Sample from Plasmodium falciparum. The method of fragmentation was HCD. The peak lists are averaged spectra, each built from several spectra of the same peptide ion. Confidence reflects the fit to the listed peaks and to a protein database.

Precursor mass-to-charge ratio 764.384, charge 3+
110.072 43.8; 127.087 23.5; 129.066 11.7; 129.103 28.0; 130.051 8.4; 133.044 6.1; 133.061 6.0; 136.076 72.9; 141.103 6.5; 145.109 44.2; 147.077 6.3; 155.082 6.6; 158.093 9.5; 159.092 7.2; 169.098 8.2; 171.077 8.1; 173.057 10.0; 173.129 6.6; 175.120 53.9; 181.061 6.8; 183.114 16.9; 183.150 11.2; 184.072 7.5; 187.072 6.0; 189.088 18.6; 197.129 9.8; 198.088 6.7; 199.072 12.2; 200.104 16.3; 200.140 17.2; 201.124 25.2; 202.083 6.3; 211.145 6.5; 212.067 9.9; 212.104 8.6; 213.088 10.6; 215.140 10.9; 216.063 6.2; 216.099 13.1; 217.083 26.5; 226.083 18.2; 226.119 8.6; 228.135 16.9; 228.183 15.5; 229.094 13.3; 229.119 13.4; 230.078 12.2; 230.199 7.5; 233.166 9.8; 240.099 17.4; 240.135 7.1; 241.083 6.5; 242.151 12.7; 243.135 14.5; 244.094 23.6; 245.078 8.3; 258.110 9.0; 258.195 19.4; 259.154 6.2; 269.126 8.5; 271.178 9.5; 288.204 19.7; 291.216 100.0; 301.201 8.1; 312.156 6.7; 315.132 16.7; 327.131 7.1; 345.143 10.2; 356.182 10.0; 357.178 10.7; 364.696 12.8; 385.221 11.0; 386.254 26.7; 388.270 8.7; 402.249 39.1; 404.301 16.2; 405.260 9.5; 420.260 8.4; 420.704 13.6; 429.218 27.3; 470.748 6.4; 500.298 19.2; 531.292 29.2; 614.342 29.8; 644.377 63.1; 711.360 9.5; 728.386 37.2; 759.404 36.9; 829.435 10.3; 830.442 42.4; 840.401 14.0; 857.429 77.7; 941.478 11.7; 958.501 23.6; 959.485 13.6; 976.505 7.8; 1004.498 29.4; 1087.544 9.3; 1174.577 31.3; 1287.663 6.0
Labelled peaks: y1+ (175.120) | y2+ (288.204) | y3+ (402.249) | y4+ (531.292) | y5+ (644.377) | y6+ (759.404) | y7+ (830.442) | y8+ (958.501) | y9+ (1087.544) | y10+ (1174.577) | y11+ (1287.663) | b1+ (258.195) | b2+ (386.254) | b3+ (500.298) | b4+ (614.342) | b5+ (728.386) | b6+ (857.429) | b7+ (1004.498) | y1-NH3+ (158.093) | y2-NH3+ (271.178) | y3-NH3+ (385.221) | y8-NH3+ (941.478) | y8-H2O++ (470.748) | b5-NH3+ (711.360) | b6-NH3+ (840.401) | a1+ (230.199) | a6+ (829.435) | a7+ (976.505) | int. QAD (315.132) | int. SEQ-H2O (327.131) | int. SEQ (345.143) | int. IEN (357.178) | intact tag (145.109)
Suggested sequence: [iTRAQ4plex]-IQNNNEFISEQADIENIR
Match probability: 99%
Elemental formula: C94[13C]3H155N28[15N]O35
Backbone bonds with an ion: 17 of 17
Stretches of unproven order: none